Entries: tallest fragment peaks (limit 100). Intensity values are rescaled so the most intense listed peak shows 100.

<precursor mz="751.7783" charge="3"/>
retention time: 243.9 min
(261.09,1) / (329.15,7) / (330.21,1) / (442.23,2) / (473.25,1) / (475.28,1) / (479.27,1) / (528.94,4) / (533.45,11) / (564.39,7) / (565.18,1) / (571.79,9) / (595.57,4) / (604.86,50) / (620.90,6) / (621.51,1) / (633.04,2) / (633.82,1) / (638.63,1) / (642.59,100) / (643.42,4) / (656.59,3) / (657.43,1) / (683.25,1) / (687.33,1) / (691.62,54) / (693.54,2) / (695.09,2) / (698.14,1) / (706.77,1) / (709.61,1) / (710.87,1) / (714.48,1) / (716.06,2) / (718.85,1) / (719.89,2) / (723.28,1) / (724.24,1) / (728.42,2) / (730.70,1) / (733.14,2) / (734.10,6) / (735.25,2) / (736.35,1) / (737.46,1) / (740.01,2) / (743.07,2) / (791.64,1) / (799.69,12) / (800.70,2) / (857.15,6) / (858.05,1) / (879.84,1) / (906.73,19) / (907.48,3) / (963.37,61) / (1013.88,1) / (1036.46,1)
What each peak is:
329.15  y2 +FY
728.42  b5
528.94  b9^2
620.90  b11^2 +AL
799.69  b12^2 +K(+229.16)
857.15  b13^2 +D
906.73  b14^2 +V
963.37  b15^2 +I
Best match: (+229.16)-SILNASAAVALK(+229.16)DVIFY
Certainty: 0.99
Runners-up: none
PTMs: a TMT 6/10/11-plex tag on the N-terminus and a TMT 6/10/11-plex tag on K12 | Precursor error: -2.5 ppm | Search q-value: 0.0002 | Taxon: Rattus norvegicus

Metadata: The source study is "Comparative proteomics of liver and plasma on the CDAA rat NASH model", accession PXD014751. Species of origin: Rattus norvegicus. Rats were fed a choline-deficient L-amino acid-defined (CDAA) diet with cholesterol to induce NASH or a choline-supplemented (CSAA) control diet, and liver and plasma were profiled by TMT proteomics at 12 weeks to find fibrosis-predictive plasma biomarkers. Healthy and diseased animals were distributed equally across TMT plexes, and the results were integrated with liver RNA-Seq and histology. The sample was digested using trypsin. The mass spectrometer used was Orbitrap Fusion Lumos, with CID as the fragmentation method. MS2 resolution: low (0.5 m/z tolerance).